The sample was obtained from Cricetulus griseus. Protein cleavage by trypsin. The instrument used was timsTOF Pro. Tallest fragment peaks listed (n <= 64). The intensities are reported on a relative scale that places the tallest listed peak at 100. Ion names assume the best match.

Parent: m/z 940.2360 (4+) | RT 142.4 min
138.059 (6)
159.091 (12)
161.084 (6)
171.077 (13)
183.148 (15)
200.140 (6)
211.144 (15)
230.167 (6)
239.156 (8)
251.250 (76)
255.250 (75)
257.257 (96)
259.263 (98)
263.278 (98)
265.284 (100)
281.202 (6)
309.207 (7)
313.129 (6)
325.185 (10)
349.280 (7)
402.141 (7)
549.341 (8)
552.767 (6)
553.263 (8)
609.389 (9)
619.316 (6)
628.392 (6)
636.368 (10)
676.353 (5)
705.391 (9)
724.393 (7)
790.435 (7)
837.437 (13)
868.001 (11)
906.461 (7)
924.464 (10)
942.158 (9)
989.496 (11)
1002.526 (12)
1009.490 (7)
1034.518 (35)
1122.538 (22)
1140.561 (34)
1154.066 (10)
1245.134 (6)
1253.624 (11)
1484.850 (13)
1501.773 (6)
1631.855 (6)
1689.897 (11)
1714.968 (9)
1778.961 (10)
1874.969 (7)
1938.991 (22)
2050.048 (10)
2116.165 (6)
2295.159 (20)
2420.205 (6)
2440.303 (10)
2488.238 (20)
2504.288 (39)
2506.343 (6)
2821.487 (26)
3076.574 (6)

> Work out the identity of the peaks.
609.389 -> y3 +SAK[TMTpro], 628.392 -> y6^2 +K[TMTpro]DV, 1484.850 -> y8 +ND, 1778.961 -> y10 +FM[Oxidation], 1938.991 -> y11 +C[Carbamidomethyl], 1034.518 -> y12^2 +E, 2295.159 -> y14 +NI, 549.341 -> b2 +[TMTpro]-LM, 636.368 -> b3 +S, 837.437 -> b5 +SN, 924.464 -> b6 +S, 1140.561 -> b8 +TD, 1253.624 -> b9 +L, 1714.968 -> y10-CH4SO, 2050.048 -> y12-H2O, 2488.238 -> y16-NH3, 705.391 -> b4-H2O, 906.461 -> b6-H2O, 1122.538 -> b8-H2O, 325.185 -> int PLN

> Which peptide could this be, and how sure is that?
[TMTpro]-LMSSNSTDLPLNIEC[Carbamidomethyl]FM[Oxidation]NDK[TMTpro]DVSAK[TMTpro] [confident]

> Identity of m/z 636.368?
Assignment for m/z 636.368: b3, i.e. the first 3 residues (LMS), charge 1+.

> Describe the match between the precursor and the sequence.
Taking 940.2371 as the calculated m/z, the error equals -1.2 ppm.

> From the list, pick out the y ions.
y3, y6, y8, y10, y11, y12 and y14.